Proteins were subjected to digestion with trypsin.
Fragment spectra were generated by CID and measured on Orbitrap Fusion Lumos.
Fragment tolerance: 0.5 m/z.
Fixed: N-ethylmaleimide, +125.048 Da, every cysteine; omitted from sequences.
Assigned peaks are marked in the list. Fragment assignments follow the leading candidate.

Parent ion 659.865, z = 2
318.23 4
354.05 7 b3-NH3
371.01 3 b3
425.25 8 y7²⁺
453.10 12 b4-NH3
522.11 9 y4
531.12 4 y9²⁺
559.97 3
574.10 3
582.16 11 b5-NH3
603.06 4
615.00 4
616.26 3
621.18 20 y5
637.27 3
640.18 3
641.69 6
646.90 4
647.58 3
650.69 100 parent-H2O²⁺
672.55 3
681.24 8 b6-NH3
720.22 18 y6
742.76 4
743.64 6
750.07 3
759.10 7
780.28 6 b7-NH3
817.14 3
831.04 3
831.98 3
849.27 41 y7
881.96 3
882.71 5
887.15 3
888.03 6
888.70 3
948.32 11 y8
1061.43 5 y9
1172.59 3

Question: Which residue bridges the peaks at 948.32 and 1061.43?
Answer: The step is 113.11; leucine or isoleucine (L/I) has residue mass 113.08 and matches it.

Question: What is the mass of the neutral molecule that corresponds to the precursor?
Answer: (m/z − 1.00728) × 2 = 1317.715 Da.

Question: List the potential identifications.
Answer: QELVEVVDFLK [99%]

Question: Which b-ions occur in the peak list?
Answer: b3.

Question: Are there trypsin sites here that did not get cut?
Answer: Count: 0.